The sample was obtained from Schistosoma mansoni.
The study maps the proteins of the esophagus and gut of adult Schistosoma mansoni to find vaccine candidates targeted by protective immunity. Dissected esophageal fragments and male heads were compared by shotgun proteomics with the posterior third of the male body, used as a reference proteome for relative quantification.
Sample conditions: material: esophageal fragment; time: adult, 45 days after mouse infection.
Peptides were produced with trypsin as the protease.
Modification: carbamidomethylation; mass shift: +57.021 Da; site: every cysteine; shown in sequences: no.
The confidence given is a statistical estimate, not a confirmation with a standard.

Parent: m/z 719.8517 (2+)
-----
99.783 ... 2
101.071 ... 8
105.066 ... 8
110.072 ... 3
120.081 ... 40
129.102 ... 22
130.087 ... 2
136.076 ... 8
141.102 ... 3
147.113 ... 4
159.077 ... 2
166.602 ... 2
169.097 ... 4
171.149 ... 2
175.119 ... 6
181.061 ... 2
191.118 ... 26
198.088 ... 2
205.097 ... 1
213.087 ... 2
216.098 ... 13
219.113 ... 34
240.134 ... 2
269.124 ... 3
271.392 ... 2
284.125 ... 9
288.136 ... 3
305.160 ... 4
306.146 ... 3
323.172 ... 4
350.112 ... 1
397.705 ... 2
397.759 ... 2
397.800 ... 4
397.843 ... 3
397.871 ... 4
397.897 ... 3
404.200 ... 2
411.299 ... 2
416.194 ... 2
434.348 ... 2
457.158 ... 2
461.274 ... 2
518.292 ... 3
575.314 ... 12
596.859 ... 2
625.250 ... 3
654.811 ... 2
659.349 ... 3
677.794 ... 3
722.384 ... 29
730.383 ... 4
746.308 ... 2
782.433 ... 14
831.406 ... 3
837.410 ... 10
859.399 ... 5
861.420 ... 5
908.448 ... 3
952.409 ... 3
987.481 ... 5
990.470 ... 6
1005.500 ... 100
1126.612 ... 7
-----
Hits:
#1 FASQPADFGGSNLK	near certain, 99%
Modifications: none; Formula: C64H95N17O21; Error: +0.0 ppm; Share of listed intensity explained: 70%; Bonds covered: 10 of 13; Source protein: Cadherin domain-containing protein (A0A5K4EDH1); Measured neutral mass: 1437.689 Da; Order not fixed by the main ion series: F1-A2, S11-L13
Ion assignments:
| m/z | ion |
|---|---|
| 147.113 | y1 |
| 461.274 | y4 |
| 518.292 | y5 |
| 575.314 | y6 |
| 722.384 | y7 |
| 837.410 | y8 |
| 908.448 | y9 |
| 1005.500 | y10 |
| 219.113 | b2 |
| 306.146 | b3 |
| 129.102 | y1-H2O |
| 130.087 | y1-NH3 |
| 288.136 | b3-H2O |
| 416.194 | b4-H2O |
| 191.118 | a2 |
| 141.102 | internal-PA-CO |
| 159.077 | internal-AS |
| 169.097 | internal-PA |
| 198.088 | internal-SQ-H2O |
| 205.097 | internal-FG |
| 216.098 | internal-SQ |
| 284.125 | internal-PAD |
| 101.071 | Q immonium |
| 120.081 | F immonium |
Probably co-isolated: VVSKEEAPTNLEMAQENLR, charge 3, m/z 720.03; its peaks: y1 175.119, y5 659.349, y6 730.383, y7 861.420, y8 990.470